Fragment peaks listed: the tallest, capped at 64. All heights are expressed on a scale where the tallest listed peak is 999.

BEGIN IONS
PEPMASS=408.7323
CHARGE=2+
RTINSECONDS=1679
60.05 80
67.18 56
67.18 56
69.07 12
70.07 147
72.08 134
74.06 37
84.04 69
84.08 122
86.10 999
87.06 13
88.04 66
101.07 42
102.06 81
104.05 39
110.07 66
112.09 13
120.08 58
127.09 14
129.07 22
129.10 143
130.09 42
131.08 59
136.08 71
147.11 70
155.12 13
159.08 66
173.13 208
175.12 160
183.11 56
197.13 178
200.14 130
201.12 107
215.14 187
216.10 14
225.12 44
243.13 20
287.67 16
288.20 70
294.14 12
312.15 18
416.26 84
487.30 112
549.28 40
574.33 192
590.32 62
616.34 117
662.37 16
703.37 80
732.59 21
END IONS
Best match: EISAQIR
Reliability: tentative, 45%
Alternative assignments: LSEAQLR [doubtful, 30%]
Another sequence also explains some of the peaks.
Observed mass: 815.450 Da
Peak annotations (top candidate):
mz,ion
175.12,y1
288.20,y2
416.26,y3
487.30,y4
574.33,y5
287.67,y5(2+)
243.13,b2
225.12,b2-18
312.15,b3-18
102.06,a1
215.14,a2
131.08,SA-28 internal
159.08,SA internal
173.13,IS-28 internal
183.11,IS-18 internal
201.12,IS internal
60.05,Imm-S
84.04,Imm-E-18
86.10,Imm-L/I
101.07,Imm-Q
112.09,Imm-R-17

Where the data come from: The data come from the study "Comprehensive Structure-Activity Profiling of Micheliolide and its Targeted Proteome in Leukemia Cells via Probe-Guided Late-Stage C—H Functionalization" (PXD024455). The sample was prepared from Homo sapiens. The sample: strain: M9-ENL1; material: cell lysate; extract: neutravidin pull-down with biotinylated micheliolide probe. The enzyme used for digestion was trypsin. Acquired on Q Exactive Plus with HCD.